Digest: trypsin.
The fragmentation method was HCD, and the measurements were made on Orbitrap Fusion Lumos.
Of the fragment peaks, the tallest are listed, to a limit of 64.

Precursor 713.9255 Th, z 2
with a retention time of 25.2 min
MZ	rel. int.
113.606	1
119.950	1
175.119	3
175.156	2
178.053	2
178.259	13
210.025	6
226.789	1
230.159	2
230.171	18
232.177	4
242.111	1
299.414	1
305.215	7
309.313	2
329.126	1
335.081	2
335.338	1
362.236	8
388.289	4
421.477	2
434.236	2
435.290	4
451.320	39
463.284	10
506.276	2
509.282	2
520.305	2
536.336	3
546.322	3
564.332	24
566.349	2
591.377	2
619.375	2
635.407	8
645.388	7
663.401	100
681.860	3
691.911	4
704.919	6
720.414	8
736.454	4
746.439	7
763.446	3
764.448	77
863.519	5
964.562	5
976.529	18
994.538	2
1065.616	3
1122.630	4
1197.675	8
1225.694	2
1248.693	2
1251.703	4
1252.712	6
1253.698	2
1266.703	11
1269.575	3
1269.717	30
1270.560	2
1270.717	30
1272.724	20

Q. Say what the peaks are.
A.
305.22 tag ion
362.24 b1
435.29 a2
451.32 y1
463.28 b2
536.34 a3
546.32 b3-H2O
564.33 b3
566.35 y2
635.41 a4
645.39 b4-H2O
663.40 b4
704.92 prec-H2O^2
736.45 a5
746.44 b5-H2O
764.45 b5
863.52 y5
964.56 y6
976.53 b7
1065.62 y7

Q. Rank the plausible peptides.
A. (tmtpro)-GTTVTPDK(tmtpro)
Est. probability: 0.99
Close rivals: -

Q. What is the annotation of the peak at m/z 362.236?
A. That's b1 at m/z 362.236, in other words the first residue (G), charge 1+.

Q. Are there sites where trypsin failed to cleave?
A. Missed cleavages: none.